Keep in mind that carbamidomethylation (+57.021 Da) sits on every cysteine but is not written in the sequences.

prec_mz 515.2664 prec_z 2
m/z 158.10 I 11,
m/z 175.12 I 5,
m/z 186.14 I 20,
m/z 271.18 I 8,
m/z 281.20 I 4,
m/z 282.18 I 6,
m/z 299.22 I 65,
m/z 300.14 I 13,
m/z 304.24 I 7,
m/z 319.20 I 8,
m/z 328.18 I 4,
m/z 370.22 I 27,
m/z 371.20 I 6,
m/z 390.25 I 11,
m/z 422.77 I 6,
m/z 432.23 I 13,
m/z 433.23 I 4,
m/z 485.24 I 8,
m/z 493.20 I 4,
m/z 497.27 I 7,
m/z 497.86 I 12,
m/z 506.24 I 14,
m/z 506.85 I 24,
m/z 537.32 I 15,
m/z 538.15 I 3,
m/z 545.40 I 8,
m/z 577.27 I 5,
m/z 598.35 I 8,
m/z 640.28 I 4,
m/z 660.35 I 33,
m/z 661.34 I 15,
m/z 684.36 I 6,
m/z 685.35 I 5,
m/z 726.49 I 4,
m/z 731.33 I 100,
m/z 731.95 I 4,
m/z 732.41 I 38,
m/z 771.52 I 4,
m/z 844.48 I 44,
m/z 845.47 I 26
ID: NALADIQER (confidence 99%)
PTMs: none
Chemical formula: C42H72N14O16
Calculated monoisotopic mass: 1028.5251 Da
Precursor error: -6.6 ppm
Matched intensity: 73%
Cleavages seen: 7 of 8
Protein match: t-SNARE coiled-coil homology domain-containing protein (AB1Y20_016694, A0AB34IDR0)
Residues the ladder does not order: N1-A2
Peak labels: 175.12 = y1, 304.24 = y2, 432.23 = y3, 545.40 = y4, 660.35 = y5, 731.33 = y6, 844.48 = y7, 422.77 = y7^2, 186.14 = b2, 299.22 = b3, 370.22 = b4, 485.24 = b5, 598.35 = b6, 726.49 = b7, 281.20 = b3-H2O, 282.18 = b3-NH3, 271.18 = a3, 158.10 = a2 or y1-NH3, 506.24 = parent-H2O^2, 371.20 = b4 iso1, 433.23 = y3 iso1, 661.34 = y5 iso1, 845.47 = y7 iso1

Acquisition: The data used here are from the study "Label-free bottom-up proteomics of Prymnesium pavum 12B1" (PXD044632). Organism(s): Prymnesium parvum. Conditions of this sample: strain: 12B1; material: lyophilized cell pellet; extract: tryptic peptides (urea/SDS lysate). Digestion enzyme: trypsin. Setup: Orbitrap Fusion, CID. The fragment scans are low resolution (about ±0.5 m/z).